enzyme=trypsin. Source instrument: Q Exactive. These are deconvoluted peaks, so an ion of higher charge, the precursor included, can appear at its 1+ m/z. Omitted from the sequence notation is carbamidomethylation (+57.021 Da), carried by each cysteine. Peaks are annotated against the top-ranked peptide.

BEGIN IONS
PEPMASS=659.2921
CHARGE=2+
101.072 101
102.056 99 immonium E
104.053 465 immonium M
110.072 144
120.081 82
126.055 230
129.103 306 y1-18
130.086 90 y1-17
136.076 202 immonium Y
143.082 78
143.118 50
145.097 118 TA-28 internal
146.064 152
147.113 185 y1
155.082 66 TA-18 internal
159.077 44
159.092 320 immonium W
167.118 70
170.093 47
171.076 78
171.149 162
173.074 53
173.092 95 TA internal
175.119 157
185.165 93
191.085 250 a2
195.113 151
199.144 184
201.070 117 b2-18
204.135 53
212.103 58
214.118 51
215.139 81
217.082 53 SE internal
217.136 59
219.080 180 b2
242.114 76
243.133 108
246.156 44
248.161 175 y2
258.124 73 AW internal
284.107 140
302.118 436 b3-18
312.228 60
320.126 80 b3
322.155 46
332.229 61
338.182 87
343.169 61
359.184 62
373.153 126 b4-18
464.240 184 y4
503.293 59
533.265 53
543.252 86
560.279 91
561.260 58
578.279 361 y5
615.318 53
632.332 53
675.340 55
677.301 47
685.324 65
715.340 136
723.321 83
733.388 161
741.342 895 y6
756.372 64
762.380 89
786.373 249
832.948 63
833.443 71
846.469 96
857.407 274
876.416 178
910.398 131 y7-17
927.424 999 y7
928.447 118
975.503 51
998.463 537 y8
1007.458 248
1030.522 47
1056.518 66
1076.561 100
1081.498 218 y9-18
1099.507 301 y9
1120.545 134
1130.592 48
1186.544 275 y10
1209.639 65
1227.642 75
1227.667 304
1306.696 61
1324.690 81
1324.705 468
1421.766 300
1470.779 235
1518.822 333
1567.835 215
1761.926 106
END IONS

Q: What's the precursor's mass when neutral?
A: First m/z − 1.00728, then × 2: 1316.570 Da.

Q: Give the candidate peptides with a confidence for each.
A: MSTAWYNSETK (prob. 99%)

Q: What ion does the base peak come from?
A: What appears at m/z 927.424 is y7, namely the last 7 residues (WYNSETK), charge 1+.

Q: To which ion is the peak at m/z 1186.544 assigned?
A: The ion y10 accounts for m/z 1186.544: the last 10 residues (STAWYNSETK), charge 1+.

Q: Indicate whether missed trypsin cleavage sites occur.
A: The peptide contains none.